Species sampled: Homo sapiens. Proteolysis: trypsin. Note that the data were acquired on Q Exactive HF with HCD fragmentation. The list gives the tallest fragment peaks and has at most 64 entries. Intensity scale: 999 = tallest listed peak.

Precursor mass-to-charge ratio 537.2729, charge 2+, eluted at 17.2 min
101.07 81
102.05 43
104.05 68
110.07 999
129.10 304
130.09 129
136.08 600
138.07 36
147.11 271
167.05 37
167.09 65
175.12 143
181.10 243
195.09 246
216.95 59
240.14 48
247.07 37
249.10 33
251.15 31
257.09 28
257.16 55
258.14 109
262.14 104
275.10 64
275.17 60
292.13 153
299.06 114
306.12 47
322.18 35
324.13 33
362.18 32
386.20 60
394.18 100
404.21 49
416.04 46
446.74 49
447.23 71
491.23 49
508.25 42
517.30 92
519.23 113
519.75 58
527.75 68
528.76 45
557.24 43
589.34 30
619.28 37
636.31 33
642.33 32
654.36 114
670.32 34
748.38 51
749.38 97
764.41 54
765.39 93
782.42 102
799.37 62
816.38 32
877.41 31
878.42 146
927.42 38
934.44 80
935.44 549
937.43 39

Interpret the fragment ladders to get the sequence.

For precursor m/z 537.2729 and charge 2+: neutral mass 1072.531 Da.

y series, C-terminal end first, starting from the mass of water plus a proton (19.018):
y1 147.11: +128.09 = K
y2 275.17: +128.06 = Q
y3 404.21: +129.04 = E
y4 517.30: +113.09 = L/I
y5 654.36: +137.06 = H
y6 782.42: +128.06 = Q
Gap between the last y ion and the whole peptide (MH+): 291.12 = a gap that could be Q + Y

b ladder (N-terminus first), start = proton (1.007):
b2 292.13: +291.12 = a gap that could be Q + Y
b4 557.24: +265.11 = a gap that could be H + Q
b5 670.32: +113.08 = L/I
b6 799.37: +129.05 = E
b7 927.42: +128.05 = Q
Going from the last b ion to the whole peptide (MH+ minus water): 128.11 = K

From these steps alone: <291.12>QHLEQK. Mass does not tell L from I, so L stands for either.

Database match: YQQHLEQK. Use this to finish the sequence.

- YQ: calculated 291.122, observed 291.12
Calculated mass 1072.530 Da; observed 1072.531 Da.

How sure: 0.99
Peak labels: y1+ = 147.11, y2+ = 275.17, y3+ = 404.21, y4+ = 517.30, y5+ = 654.36, y6+ = 782.42, b2+ = 292.13, b4+ = 557.24, b5+ = 670.32, b6+ = 799.37, b7+ = 927.42, y1-H2O+ = 129.10, y1-NH3+ = 130.09, y2-H2O+ = 257.16, y2-NH3+ = 258.14, y3-H2O+ = 386.20, y6-H2O+ = 764.41, y6-NH3+ = 765.39, y7-H2O++ = 446.74, y7-NH3++ = 447.23, b2-NH3+ = 275.10, precursor-NH3++ = 528.76, int HL = 251.15, int QQH = 394.18, int QHLE = 508.25, immonium Q = 101.07, immonium E = 102.05, immonium H = 110.07, immonium Y = 136.08